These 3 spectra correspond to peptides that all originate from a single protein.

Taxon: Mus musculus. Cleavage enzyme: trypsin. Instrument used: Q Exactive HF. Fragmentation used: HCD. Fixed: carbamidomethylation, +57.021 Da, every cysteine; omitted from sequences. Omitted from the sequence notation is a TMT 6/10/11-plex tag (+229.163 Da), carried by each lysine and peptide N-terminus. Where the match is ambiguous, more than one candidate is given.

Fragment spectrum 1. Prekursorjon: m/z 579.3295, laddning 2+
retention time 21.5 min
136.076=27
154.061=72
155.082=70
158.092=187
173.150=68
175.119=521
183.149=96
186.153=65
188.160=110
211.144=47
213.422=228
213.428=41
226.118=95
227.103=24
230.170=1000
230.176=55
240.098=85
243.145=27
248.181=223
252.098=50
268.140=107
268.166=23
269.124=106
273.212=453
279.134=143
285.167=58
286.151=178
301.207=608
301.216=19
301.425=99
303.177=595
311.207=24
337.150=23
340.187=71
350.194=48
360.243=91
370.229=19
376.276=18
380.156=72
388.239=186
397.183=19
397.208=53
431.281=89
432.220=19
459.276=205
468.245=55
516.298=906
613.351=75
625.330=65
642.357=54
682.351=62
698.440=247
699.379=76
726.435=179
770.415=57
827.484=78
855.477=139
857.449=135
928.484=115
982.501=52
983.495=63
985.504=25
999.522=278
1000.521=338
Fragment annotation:
y1 +R: 175.119
y2 +Q: 303.177
y3 +E: 432.220
y5 +PL: 642.357
y6 +G: 699.379
y6²⁺: 350.194
y7 +A: 770.415
y8 +S: 857.449
b1 +A: 301.207
b2 +S: 388.239
b3 +A: 459.276
b4 +G: 516.298
b5 +P: 613.351
b6 +L: 726.435
b7 +E: 855.477
y1-NH3: 158.092
y2-H2O: 285.167
y2-NH3: 286.151
y5-NH3: 625.330
y6-NH3: 682.351
b2-H2O: 370.229
a1: 273.212
a2: 360.243
a3: 431.281
a6: 698.440
a7: 827.484
int. GP: 155.082
int. PL-CO: 183.149
int. PL: 211.144
int. AGP: 226.118
int. GPL: 268.166
int. PLE: 340.187
int. GPLE: 397.208
int. PLEQ: 468.245
whole tag: 230.170
Candidates: {"ASAGPLEQR": "99%"}

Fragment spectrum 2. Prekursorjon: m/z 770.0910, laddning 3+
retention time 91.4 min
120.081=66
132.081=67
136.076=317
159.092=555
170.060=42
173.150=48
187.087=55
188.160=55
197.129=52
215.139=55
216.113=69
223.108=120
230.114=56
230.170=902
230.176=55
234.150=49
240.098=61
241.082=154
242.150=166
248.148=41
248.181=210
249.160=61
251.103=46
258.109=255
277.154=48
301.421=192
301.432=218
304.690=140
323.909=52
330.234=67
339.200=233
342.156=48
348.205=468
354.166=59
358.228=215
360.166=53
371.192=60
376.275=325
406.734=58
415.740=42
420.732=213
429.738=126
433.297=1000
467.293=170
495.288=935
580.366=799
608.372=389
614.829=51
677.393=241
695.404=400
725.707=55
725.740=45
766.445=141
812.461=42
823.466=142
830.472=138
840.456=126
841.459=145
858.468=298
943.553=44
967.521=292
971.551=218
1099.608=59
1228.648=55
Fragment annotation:
y1 +K: 376.275
y2 +G: 433.297
y3 +F: 580.366
y4 +W: 766.445
y5 +G: 823.466
y7 +GS: 967.521
b1 +Q: 358.228
b2 +H: 495.288
b2²⁺: 248.148
b3 +L: 608.372
b3²⁺: 304.690
b4 +S: 695.404
b4²⁺: 348.205
b5 +Y: 858.468
b5²⁺: 429.738
b6 +L: 971.551
b7 +Q: 1099.608
b8 +E: 1228.648
b8²⁺: 614.829
b4-H2O: 677.393
b4-H2O²⁺: 339.200
b5-H2O: 840.456
b5-H2O²⁺: 420.732
a1: 330.234
a2: 467.293
a5: 830.472
a6: 943.553
int. SY-CO: 223.108
int. QE-CO: 230.114
int. QE-H2O: 240.098
int. LQ: 242.150
int. YL-CO: 249.160
int. SY: 251.103
int. QE: 258.109
int. YL: 277.154
int. LQE: 371.192
imm. F: 120.081
imm. Y: 136.076
imm. W: 159.092
whole tag: 230.170
Candidates: {"QHLSYLQEIGSGWFGK": "99%"}

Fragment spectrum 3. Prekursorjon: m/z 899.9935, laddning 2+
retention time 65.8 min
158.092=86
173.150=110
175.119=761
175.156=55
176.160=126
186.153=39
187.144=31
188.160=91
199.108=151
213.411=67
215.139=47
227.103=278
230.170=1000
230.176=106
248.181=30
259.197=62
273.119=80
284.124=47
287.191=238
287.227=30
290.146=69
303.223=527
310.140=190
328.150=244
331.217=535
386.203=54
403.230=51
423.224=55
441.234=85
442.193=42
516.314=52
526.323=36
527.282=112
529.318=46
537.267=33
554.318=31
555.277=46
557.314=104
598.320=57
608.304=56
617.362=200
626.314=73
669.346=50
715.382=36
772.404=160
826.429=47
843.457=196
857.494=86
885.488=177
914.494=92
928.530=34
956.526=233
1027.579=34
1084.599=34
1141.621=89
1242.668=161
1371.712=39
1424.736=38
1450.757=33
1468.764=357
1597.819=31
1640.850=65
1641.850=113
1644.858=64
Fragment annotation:
y1 +R: 175.119
y2 +D: 290.146
y3 +L: 403.230
y4 +L: 516.314
y5 +T: 617.362
y7 +PE: 843.457
y8 +A: 914.494
y9 +L: 1027.579
y10 +G: 1084.599
y11 +G: 1141.621
y12 +T: 1242.668
y13 +E: 1371.712
y14 +P: 1468.764
b1 +T: 331.217
b3 +PE: 557.314
b5 +TG: 715.382
b6 +G: 772.404
b7 +L: 885.488
b8 +A: 956.526
y1-NH3: 158.092
y2-NH3: 273.119
y3-NH3: 386.203
y7-NH3: 826.429
y14-H2O: 1450.757
a1: 303.223
a3: 529.318
a7: 857.494
a8: 928.530
int. TL-CO: 187.144
int. PE-CO: 199.108
int. TL: 215.139
int. PE: 227.103
int. PET-H2O: 310.140
int. PET: 328.150
int. PETL: 441.234
int. PETGG: 442.193
int. PETLL: 554.318
int. PETGGL: 555.277
int. PETLLD: 669.346
whole tag: 230.170
Candidates: {"TPETGGLAPETLLDR": "99%"}

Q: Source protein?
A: Serine/threonine-protein kinase LMTK3 (Lmtk3, Q5XJV6).

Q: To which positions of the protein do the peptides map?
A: QHLSYLQEIGSGWFGK (131-146), ASAGPLEQR (168-176), TPETGGLAPETLLDR (1014-1028).

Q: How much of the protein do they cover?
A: They cover 40 of 1424 residues (3%).